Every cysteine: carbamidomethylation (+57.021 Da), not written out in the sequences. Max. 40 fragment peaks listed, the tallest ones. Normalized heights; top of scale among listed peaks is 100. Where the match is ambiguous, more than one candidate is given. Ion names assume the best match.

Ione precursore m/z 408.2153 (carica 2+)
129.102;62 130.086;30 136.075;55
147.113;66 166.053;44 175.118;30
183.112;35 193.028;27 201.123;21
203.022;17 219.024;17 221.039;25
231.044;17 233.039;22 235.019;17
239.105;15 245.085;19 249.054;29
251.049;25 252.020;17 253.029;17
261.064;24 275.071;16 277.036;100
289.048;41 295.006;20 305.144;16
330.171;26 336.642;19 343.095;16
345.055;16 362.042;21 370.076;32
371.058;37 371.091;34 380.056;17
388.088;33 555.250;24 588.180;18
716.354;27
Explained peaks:
a2: 129.102
y1-NH3: 130.086
y1: 147.113
y7++: 330.171
y8: 716.354
Suggested sequence: VGPEAGGTK [65%] / something else [35%]
Measured neutral mass: 814.416 Da

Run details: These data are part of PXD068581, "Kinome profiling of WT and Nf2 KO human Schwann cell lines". Species sampled: Homo sapiens. The sample: strain: hTERT ipn02.3 2lambda Schwann cell line; material: cultured Schwann cells; genotype: NF2 knockout; clone: NF2 knockout clone 3; medium: DMEM with 10% fetal bovine serum; extract: multiplexed kinase inhibitor bead (MIB) enrichment. Enzyme: trypsin. The fragmentation method was HCD, and the measurements were made on Q Exactive HF.